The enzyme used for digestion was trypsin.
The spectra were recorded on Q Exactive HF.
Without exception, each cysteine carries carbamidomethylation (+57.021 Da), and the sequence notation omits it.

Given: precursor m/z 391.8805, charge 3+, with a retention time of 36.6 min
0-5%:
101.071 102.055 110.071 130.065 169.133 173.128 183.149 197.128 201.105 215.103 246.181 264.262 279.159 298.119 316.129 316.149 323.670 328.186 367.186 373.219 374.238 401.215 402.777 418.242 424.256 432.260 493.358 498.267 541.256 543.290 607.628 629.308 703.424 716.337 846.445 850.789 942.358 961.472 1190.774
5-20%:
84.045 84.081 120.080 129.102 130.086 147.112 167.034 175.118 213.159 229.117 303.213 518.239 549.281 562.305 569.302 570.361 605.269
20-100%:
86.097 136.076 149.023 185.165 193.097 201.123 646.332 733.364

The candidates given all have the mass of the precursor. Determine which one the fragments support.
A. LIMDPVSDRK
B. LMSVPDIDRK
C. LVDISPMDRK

LVDISPMDRK, labeled C. Matched b and y ions: 3 for A, 3 for B and 12 for C.

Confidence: 99%
Assignments: {"84.081": "Imm-K-NH3", "86.097": "Imm-L/I", "129.102": "y1-H2O", "130.086": "y1-NH3", "147.112": "y1", "173.128": "IS-CO internal", "185.165": "a2", "201.123": "IS internal", "213.159": "b2", "215.103": "VD internal", "229.117": "DI internal", "298.119": "SPM-H2O internal", "303.213": "y2", "316.129": "SPM internal", "316.149": "DIS internal", "323.670": "y5++", "328.186": "b3", "367.186": "y6++", "401.215": "y3-NH3", "418.242": "y3", "549.281": "y4", "629.308": "y5-NH3", "646.332": "y5", "716.337": "y6-NH3", "733.364": "y6", "846.445": "y7", "961.472": "y8"}